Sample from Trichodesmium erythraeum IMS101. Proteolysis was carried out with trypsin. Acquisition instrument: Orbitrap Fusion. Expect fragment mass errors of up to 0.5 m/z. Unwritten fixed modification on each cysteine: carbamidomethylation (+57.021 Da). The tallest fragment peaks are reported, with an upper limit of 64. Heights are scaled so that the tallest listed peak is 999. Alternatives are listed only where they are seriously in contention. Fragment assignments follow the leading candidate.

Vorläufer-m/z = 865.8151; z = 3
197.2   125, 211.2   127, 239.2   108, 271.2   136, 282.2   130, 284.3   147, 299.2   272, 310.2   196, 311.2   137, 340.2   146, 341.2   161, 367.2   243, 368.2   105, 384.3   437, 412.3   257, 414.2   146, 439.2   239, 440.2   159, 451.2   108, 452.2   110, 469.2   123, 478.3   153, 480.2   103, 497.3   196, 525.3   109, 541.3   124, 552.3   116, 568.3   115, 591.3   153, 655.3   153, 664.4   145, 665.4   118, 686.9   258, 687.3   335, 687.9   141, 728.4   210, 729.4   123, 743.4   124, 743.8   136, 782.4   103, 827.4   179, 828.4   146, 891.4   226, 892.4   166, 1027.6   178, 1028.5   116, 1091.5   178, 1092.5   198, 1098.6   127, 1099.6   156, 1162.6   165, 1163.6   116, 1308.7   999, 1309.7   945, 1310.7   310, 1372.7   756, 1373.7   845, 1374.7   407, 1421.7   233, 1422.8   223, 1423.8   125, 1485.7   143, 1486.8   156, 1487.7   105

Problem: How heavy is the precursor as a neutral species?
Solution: Applying (m/z − 1.00728) × 3 yields 2594.423 Da.

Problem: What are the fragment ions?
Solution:
211.2	y3^2+
478.3	y4
591.3	y5
728.4	y6
891.4	y7
1091.5	y9
1162.6	y10
1372.7	y12
687.3	y12^2+
1485.7	y13
743.4	y13^2+
299.2	b4
412.3	b5
525.3	b6
782.4	b9
384.3	a5
497.3	a6
1092.5	y20^2+ or b12-18
729.4	y6 isotope
892.4	y7 isotope
1163.6	y10 isotope

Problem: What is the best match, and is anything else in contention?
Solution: AGLGLLEGAQTVLPLASIYHLGM[Oxidation]VR (high)

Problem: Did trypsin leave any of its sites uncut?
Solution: There are none.

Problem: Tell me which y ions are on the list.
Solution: y3, y4, y5, y6, y7, y9, y10, y12 and y13.

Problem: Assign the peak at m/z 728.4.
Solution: You are looking at y6 at m/z 728.4, which corresponds to the last 6 residues (HLGMVR), charge 1+.